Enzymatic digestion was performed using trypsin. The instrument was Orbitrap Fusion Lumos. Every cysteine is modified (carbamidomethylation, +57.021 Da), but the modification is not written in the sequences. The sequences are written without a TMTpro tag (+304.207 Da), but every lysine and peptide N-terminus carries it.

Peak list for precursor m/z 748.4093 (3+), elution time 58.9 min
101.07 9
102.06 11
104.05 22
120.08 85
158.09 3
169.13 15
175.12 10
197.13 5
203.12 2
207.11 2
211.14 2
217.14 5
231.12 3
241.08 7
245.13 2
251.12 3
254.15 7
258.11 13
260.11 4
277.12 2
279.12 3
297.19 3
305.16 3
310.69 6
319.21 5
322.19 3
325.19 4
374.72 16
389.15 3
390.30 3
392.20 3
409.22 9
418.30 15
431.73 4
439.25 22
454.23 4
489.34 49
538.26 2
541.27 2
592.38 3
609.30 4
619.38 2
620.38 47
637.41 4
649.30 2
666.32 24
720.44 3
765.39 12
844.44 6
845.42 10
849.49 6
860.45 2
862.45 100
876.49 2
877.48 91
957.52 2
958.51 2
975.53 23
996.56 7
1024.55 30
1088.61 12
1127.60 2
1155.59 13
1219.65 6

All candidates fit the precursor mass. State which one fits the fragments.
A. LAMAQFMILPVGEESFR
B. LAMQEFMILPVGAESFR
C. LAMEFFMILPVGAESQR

Option B: LAMQEFMILPVGAESFR.

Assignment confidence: fairly confident
Annotation: 101.07 [imm Q]; 102.06 [imm E]; 104.05 [imm M]; 120.08 [imm F]; 158.09 [y1-NH3+]; 169.13 [internal-PV-CO]; 175.12 [y1+]; 197.13 [internal-PV]; 211.14 [internal-LP]; 217.14 [internal-MI-CO]; 245.13 [internal-MI]; 251.12 [internal-FM-CO]; 254.15 [internal-PVG]; 258.11 [internal-QE]; 260.11 [internal-MQ]; 277.12 [internal-EF]; 279.12 [internal-FM]; 305.16 [y2-NH3+]; 322.19 [y2+]; 325.19 [internal-PVGA]; 389.15 [internal-MQE]; 390.30 [a1+]; 392.20 [y3-NH3+]; 409.22 [y3+]; 418.30 [b1+]; 431.73 [y8++]; 454.23 [internal-PVGAE]; 489.34 [b2+]; 538.26 [y4+]; 541.27 [internal-PVGAES]; 592.38 [a3+]; 609.30 [y5+]; 620.38 [b3+]; 649.30 [y6-NH3+]; 666.32 [y6+]; 765.39 [y7+]; 844.44 [y8-H2O+]; 845.42 [y8-NH3+]; 849.49 [a5+]; 860.45 [b5-NH3+]; 862.45 [y8+]; 877.48 [b5+]; 957.52 [y9-H2O+]; 958.51 [y9-NH3+]; 975.53 [y9+]; 996.56 [a6+]; 1024.55 [b6+]; 1088.61 [y10+]; 1127.60 [a7+]; 1155.59 [b7+]; 1219.65 [y11+]